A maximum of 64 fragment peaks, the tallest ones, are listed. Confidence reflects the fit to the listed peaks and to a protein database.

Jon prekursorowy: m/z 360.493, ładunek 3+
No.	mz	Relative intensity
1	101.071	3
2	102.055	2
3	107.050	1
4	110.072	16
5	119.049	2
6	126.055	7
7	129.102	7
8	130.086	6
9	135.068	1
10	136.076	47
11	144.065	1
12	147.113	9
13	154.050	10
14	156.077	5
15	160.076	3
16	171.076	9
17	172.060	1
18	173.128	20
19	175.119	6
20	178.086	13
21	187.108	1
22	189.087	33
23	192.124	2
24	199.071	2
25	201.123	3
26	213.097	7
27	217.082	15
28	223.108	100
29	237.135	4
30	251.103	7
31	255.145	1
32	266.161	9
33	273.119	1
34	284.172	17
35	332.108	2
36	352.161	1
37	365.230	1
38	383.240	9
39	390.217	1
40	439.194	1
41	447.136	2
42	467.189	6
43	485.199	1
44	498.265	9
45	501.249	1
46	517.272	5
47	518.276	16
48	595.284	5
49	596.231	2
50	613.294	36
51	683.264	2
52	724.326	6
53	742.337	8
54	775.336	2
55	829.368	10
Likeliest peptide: SYSEDDVHK (99%)
Molecular formula: C45H66N12O19
Intensity explained: 74%
Cleavages seen: 7 of 8
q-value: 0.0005
Measured neutral mass: 1078.457 Da
Labelled peaks:
| m/z | ion |
|---|---|
| 223.108 | a2 |
| 136.076 | immonium Y |
| 613.294 | y5 |
| 189.087 | int SE-CO |
| 284.172 | y2 |
| 110.072 | immonium H |
| 217.082 | int SE |
| 829.368 | y7 |
| 383.240 | y3 |
| 498.265 | y4 |
| 266.161 | y2-H2O |
| 147.113 | y1 |
| 742.337 | y6 |
| 129.102 | y1-H2O |
| 251.103 | b2 |
| 467.189 | int DDVH |
| 724.326 | y6-H2O |
| 130.086 | y1-NH3 |
| 595.284 | y5-H2O |
| 237.135 | int VH |
| 199.071 | int SE-H2O |
| 102.055 | immonium E |
| 447.136 | int SEDD |
| 192.124 | y3^2 |
| 332.108 | int SED |
| 365.230 | y3-H2O |
| 352.161 | int DVH |

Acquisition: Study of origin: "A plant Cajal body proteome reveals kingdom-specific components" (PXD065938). The material is from Nicotiana benthamiana. The enzyme used for digestion was trypsin. Processing: isotope clusters collapsed and converted to charge 1; other peaks left as measured.